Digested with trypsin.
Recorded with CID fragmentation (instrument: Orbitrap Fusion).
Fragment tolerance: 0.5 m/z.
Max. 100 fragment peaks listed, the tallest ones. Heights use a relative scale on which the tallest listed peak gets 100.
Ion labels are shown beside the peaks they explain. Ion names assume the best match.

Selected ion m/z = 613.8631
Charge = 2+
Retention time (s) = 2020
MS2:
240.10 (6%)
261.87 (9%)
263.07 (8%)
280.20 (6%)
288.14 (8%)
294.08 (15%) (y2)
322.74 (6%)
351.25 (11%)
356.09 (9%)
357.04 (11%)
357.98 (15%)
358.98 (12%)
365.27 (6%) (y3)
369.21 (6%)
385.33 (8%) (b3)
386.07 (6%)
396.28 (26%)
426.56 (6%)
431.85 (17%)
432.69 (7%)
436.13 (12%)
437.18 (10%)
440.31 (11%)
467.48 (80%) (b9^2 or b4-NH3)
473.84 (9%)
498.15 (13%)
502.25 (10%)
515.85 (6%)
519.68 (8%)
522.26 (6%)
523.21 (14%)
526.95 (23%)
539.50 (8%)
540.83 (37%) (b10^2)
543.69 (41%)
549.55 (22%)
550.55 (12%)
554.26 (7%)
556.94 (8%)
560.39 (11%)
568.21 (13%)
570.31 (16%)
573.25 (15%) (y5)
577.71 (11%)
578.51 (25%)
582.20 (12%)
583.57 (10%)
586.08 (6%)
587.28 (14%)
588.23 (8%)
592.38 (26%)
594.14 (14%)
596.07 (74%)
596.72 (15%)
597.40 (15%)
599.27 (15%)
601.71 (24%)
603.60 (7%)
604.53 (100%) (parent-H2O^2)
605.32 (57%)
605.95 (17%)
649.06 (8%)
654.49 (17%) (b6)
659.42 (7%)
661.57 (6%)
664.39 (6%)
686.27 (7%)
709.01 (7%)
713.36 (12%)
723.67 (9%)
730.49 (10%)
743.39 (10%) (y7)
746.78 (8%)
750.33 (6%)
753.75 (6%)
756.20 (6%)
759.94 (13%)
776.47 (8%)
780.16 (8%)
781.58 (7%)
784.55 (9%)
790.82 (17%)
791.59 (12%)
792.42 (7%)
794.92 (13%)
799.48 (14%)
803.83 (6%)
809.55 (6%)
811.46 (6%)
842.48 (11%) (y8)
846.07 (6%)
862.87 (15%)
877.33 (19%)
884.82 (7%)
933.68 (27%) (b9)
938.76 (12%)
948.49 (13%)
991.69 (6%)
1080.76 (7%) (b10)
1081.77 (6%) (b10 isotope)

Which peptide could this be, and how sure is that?
LRDVGLHAAFK
Estimated probability: 99%

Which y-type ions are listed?
y2, y3, y5, y7 and y8.